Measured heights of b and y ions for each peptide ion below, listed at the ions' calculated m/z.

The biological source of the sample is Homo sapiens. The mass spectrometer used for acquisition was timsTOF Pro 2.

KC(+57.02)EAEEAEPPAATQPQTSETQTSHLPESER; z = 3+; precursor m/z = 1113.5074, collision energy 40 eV
1474.66(33)(b27++)  1361.13(71)(y25++)  1283.56(56)(b12)  1196.57(50)(y22++)  1141.48(34)(b10)  947.38(100)(b8)
913.93(52)(y16++)  867.43(26)(y7)  818.33(27)(b7)  801.37(30)(y14++)  756.84(50)(b14++)  730.37(50)(y6)
617.29(83)(y5)  606.76(61)(b11++)  418.18(26)(b3)  391.19(55)(y3)

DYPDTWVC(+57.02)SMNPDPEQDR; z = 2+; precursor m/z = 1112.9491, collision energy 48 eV
1466.57(46)(b12)  1447.59(30)(y12)  1348.53(20)(y11)  1188.49(10)(y10)  1124.44(25)(b9)  1101.46(18)(y9)
1037.40(35)(b8)  970.42(33)(y8)  877.37(48)(b7)  856.38(29)(y7)  778.30(42)(b6)  759.33(64)(y6)
644.30(100)(y5)  592.22(23)(b5)  491.18(40)(b4)  376.15(33)(b3)  290.15(44)(y2)  279.10(41)(b2)

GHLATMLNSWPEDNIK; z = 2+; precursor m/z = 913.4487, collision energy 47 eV
1518.73(75)(y13)  1447.69(26)(y12)  1215.60(15)(y10)  1111.54(26)(b10)  1102.52(44)(y9)  988.47(37)(y8)
925.46(33)(b9)  901.44(31)(y7)  838.42(57)(b8)  724.38(49)(b7)  715.36(51)(y6)  618.31(48)(y5)
611.30(43)(b6)  489.27(14)(y4)  480.26(8)(b5)  379.21(46)(b4)  308.17(100)(b3)

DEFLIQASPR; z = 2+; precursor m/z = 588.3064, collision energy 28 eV
931.54(17)(y8)  904.44(23)(b8)  817.41(14)(b7)  784.47(37)(y7)  746.37(17)(b6)  671.38(100)(y6)
618.31(25)(b5)  558.30(56)(y5)  505.23(39)(b4)  430.24(28)(y4)  392.15(43)(b3)  359.20(32)(y3)
272.17(27)(y2)  245.08(27)(b2)

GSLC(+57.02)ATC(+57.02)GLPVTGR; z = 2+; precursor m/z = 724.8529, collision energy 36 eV
1304.64(27)(y12)  1191.56(40)(y11)  1031.53(38)(y10)  960.49(22)(y9)  859.45(42)(y8)  807.31(58)(b8)
699.41(44)(y7)  642.39(41)(y6)  529.31(100)(y5)

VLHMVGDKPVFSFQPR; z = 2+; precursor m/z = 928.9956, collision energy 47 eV
1644.83(100)(y14)  1507.77(53)(y13)  1376.73(40)(y12)  1277.66(66)(y11)  1220.64(54)(y10)  1105.62(57)(y9)
1076.59(6)(b10)  977.52(53)(b9)  977.52(65)(y8)  880.47(46)(b8)  880.47(41)(y7)  781.40(26)(y6)
752.38(71)(b7)  637.35(51)(b6)  634.33(6)(y5)  580.33(74)(b5)  481.26(46)(b4)  400.23(54)(y3)
350.22(49)(b3)

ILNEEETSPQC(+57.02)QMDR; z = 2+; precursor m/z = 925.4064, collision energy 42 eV
1509.59(18)(y12)  1380.55(37)(y11)  1251.51(26)(y10)  1141.54(22)(b10)  1122.47(66)(y9)  1021.42(43)(y8)
934.39(100)(y7)  916.43(27)(b8)  837.33(30)(y6)  829.39(66)(b7)  728.35(50)(b6)  709.28(38)(y5)
599.30(23)(b5)  549.24(38)(y4)  470.26(34)(b4)  421.19(33)(y3)  341.22(30)(b3)  290.15(31)(y2)

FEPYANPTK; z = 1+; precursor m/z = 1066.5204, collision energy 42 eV
920.41(45)(b8)  819.37(44)(b7)  790.41(39)(y7)  722.31(19)(b6)  530.29(100)(y5)  459.26(30)(y4)
345.21(49)(y3)

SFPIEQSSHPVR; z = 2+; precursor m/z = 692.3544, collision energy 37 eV
1149.60(93)(y10)  1052.55(34)(y9)  939.46(69)(y8)  810.42(100)(y7)  682.36(44)(y6)  595.33(83)(y5)
508.30(68)(y4)  445.24(75)(b4)  371.24(93)(y3)

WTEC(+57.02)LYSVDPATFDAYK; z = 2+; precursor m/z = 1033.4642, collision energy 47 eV
1649.75(7)(y14)  1376.64(14)(y12)  1213.57(17)(y11)  1154.48(16)(b9)  1126.54(17)(y10)  1039.46(16)(b8)
1027.47(38)(y9)  912.45(100)(y8)  853.35(26)(b6)  744.36(35)(y6)  690.29(34)(b5)  643.31(26)(y5)
577.21(22)(b4)  496.24(22)(y4)  417.18(47)(b3)  381.21(28)(y3)

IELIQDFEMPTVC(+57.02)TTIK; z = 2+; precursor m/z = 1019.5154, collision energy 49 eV
1569.73(16)(y13)  1441.67(36)(y12)  1326.64(51)(y11)  1179.57(35)(y10)  1119.54(4)(b9)  1050.53(57)(y9)
988.50(45)(b8)  919.49(100)(y8)  859.46(29)(b7)  822.44(39)(y7)  721.39(38)(y6)  712.39(74)(b6)
622.32(76)(y5)  597.36(41)(b5)  469.30(87)(b4)  462.29(56)(y4)  361.24(75)(y3)  356.22(84)(b3)